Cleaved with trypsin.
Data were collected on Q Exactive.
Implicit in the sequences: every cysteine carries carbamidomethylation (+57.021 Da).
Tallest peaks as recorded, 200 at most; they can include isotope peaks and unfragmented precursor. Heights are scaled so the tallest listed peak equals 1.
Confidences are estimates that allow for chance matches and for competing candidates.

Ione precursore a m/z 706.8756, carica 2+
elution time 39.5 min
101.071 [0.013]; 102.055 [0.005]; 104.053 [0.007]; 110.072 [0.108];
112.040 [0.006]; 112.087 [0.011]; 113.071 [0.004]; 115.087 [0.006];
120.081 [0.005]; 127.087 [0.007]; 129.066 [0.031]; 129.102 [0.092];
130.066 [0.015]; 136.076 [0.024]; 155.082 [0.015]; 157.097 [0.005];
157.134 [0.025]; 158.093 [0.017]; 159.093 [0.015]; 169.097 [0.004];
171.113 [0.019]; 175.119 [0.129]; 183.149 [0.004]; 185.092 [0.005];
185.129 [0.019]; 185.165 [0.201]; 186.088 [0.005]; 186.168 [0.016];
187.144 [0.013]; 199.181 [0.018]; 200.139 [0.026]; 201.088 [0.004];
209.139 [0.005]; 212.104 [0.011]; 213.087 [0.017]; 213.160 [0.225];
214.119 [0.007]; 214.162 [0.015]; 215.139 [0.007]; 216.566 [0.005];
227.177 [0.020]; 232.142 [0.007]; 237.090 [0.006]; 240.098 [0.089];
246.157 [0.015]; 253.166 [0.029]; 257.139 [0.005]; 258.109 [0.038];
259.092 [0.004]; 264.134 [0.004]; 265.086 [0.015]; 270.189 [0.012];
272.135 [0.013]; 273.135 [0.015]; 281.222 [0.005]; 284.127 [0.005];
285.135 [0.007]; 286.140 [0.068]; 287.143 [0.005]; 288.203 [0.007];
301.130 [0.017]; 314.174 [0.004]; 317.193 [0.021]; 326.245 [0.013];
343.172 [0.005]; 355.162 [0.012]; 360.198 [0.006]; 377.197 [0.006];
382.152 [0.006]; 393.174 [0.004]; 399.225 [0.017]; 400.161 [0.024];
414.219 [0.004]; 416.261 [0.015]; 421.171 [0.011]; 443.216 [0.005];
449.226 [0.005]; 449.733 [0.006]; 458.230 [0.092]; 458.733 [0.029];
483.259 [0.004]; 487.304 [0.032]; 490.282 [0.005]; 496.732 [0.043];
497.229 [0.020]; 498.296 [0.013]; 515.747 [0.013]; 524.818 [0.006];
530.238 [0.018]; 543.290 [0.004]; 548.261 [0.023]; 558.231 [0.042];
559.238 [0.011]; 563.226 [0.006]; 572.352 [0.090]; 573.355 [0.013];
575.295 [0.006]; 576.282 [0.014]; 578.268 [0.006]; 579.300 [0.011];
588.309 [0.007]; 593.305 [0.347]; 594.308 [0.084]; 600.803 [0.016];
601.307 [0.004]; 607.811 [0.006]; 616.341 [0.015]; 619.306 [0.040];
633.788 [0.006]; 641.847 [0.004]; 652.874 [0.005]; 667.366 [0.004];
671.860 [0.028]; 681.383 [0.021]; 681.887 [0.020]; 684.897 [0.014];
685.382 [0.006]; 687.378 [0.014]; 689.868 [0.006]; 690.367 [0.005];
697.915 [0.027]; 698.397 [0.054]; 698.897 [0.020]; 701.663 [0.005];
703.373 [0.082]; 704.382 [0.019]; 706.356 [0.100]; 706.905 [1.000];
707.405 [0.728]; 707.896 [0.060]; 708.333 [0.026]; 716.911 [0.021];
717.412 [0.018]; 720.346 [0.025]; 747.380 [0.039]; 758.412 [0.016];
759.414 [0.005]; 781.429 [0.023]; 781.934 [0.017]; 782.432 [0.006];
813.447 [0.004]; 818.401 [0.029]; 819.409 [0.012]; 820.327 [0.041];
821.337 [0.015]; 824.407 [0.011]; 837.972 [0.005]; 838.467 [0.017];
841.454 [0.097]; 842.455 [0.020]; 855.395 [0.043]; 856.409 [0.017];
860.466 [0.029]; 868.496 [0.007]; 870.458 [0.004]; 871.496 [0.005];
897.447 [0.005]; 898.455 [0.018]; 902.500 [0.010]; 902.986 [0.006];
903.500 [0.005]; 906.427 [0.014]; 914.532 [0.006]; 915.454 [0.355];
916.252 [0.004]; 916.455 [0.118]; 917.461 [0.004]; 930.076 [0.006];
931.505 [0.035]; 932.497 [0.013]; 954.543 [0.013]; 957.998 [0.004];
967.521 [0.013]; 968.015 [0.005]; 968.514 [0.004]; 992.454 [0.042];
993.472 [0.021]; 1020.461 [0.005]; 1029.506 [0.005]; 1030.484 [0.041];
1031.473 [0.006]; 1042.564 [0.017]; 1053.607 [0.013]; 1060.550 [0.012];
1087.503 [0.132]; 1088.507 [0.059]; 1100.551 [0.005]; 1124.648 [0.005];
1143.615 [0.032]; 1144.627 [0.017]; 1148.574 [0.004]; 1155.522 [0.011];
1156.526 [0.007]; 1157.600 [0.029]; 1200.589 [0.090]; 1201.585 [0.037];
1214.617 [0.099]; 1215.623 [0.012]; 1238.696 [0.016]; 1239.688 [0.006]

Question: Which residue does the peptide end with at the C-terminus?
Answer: It is arginine (R).

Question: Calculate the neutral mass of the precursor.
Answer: 1411.737 Da, the result of (m/z minus 1.00728) times 2.

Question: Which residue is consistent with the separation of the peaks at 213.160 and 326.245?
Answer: Here the gap is 113.085, a match for leucine or isoleucine (L/I) with its residue mass of 113.084.

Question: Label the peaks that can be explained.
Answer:
| m/z | ion |
|---|---|
| 102.055 | imm E |
| 112.087 | imm R-NH3 |
| 158.093 | y1-NH3 |
| 175.119 | y1 |
| 185.165 | a2 |
| 186.168 | a2 isotope |
| 213.160 | b2 |
| 214.162 | b2 isotope |
| 246.157 | y2 |
| 286.140 | LGD internal |
| 287.143 | LGD internal isotope |
| 317.193 | y3 |
| 326.245 | b3 |
| 399.225 | LLGD internal |
| 416.261 | y4 |
| 449.226 | y9-H2O++ |
| 458.230 | y9++ |
| 458.733 | y9++ isotope |
| 487.304 | y5 |
| 498.296 | b5 |
| 515.747 | y10++ |
| 600.803 | y12++ |
| 601.307 | y12++ isotope |
| 616.341 | y6 |
| 703.373 | y7 |
| 704.382 | y7 isotope |
| 818.401 | y8 |
| 819.409 | y8 isotope |
| 897.447 | y9-H2O |
| 915.454 | y9 |
| 916.455 | y9 isotope |
| 917.461 | y9 2nd isotope |
| 1030.484 | y10 |
| 1087.503 | y11 |
| 1088.507 | y11 isotope |
| 1200.589 | y12 |
| 1201.585 | y12 isotope |

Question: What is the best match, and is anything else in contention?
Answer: VLLGDPDSEAVAAR, probability 0.99
Likely interfering peptide: LRTGNLADLVANR (2+), giving y3 360.198, y5 572.352, y6 687.378, y7 758.412, b8 841.454, y8 871.496, b9 954.543, y10 1042.564, b10 1053.607, b11 1124.648, y11 1143.615